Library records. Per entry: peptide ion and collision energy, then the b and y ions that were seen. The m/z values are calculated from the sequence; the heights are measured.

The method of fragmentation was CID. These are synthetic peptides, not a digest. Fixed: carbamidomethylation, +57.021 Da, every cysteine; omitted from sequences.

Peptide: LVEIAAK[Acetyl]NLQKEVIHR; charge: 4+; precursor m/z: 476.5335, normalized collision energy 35
<213.160, 9> = b2,<342.202, 2> = b3,<425.262, 3> = y3,
<436.258, 1> = y10+++,<455.286, 3> = b4,<460.601, 6> = b12+++,
<483.616, 3> = y12+++,<521.311, 12> = y13+++,<564.325, 100> = y14+++,
<568.830, 3> = y9++,<597.361, 12> = b6,<653.373, 2> = y5,
<689.402, 3> = y11++,<690.398, 1> = b12++,<724.920, 6> = y12++

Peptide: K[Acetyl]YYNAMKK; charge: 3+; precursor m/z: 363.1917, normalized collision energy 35
<147.113, 9> = y1,<203.628, 4> = y3++,<239.146, 17> = y4++,
<275.208, 13> = y2,<296.168, 7> = y5++,<306.145, 52> = b4++,
<334.176, 27> = b2,<341.663, 11> = b5++,<377.699, 73> = y6++,
<406.248, 41> = y3,<407.184, 5> = b6++,<459.231, 100> = y7++,
<471.231, 7> = b7++,<477.285, 31> = y4,<497.239, 20> = b3,
<591.328, 9> = y5,<611.282, 27> = b4,<682.320, 10> = b5,
<754.392, 2> = y6,<813.360, 1> = b6

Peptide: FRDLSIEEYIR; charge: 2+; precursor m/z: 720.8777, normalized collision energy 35
<288.203, 7> = y2,<304.177, 20> = b2,<411.721, 2> = y6++,
<419.204, 38> = b3,<451.266, 69> = y3,<495.748, 1> = b8++,
<511.779, 2> = y8++,<532.288, 9> = b4,<569.293, 1> = y9++,
<577.280, 2> = b9++,<580.309, 90> = y4,<619.320, 6> = b5,
<633.822, 1> = b10++,<647.344, 11> = y10++,<709.352, 36> = y5,
<732.404, 11> = b6,<822.436, 25> = y6,<861.446, 91> = b7,
<909.468, 70> = y7,<990.489, 98> = b8,<1022.552, 76> = y8,
<1137.579, 100> = y9,<1153.552, 43> = b9,<1266.636, 51> = b10

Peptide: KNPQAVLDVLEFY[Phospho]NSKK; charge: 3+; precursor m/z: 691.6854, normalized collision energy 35
<243.145, 6> = b2,<270.150, 2> = b5++,<275.208, 1> = y2,
<340.198, 1> = b3,<360.160, 3> = y5++,<362.240, 1> = y3,
<376.227, 2> = b7++,<433.694, 5> = y6++,<468.257, 2> = b4,
<476.283, 3> = y4,<483.274, 4> = b9++,<498.215, 2> = y7++,
<539.294, 5> = b5,<554.757, 10> = y8++,<604.338, 10> = b11++,
<638.362, 13> = b6,<661.805, 13> = y10++,<677.872, 5> = b12++,
<718.347, 4> = y11++,<719.312, 12> = y5,<751.446, 4> = b7,
<767.881, 4> = y12++,<799.387, 4> = b13++,<803.400, 11> = y13++,
<856.408, 3> = b14++,<866.473, 25> = b8,<867.429, 24> = y14++,
<899.924, 4> = b15++,<915.956, 100> = y15++,<963.972, 10> = b16++,
<965.541, 21> = b9,<972.977, 57> = y16++,<995.423, 10> = y7,
<1078.625, 7> = b10,<1108.507, 7> = y8,<1207.668, 7> = b11,
<1435.687, 1> = y11

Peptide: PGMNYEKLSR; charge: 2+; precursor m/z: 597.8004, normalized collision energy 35
<175.119, 4> = y1,<262.151, 17> = y2,<286.122, 8> = b3,
<375.235, 25> = y3,<398.222, 9> = y6++,<400.165, 13> = b4,
<455.243, 15> = y7++,<467.229, 6> = b8++,<503.330, 47> = y4,
<510.745, 6> = b9++,<520.763, 57> = y8++,<549.274, 100> = y9++,
<563.228, 19> = b5,<632.373, 47> = y5,<692.271, 17> = b6,
<795.436, 49> = y6,<820.366, 13> = b7,<909.479, 51> = y7,
<933.450, 11> = b8,<1020.482, 13> = b9,<1040.519, 15> = y8,
<1097.541, 19> = y9

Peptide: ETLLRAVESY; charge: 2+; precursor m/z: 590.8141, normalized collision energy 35
<182.081, 43> = y1,<231.098, 3> = b2,<269.113, 96> = y2,
<344.182, 7> = b3,<362.685, 2> = y6++,<392.240, 2> = b7++,
<398.156, 44> = y3,<457.266, 12> = b4,<475.769, 4> = y8++,
<497.224, 11> = y4,<500.277, 49> = b9++,<526.293, 2> = y9++,
<568.261, 22> = y5,<613.367, 11> = b5,<684.404, 12> = b6,
<724.362, 34> = y6,<783.472, 100> = b7,<837.446, 16> = y7,
<912.515, 88> = b8,<950.531, 14> = y8,<999.547, 37> = b9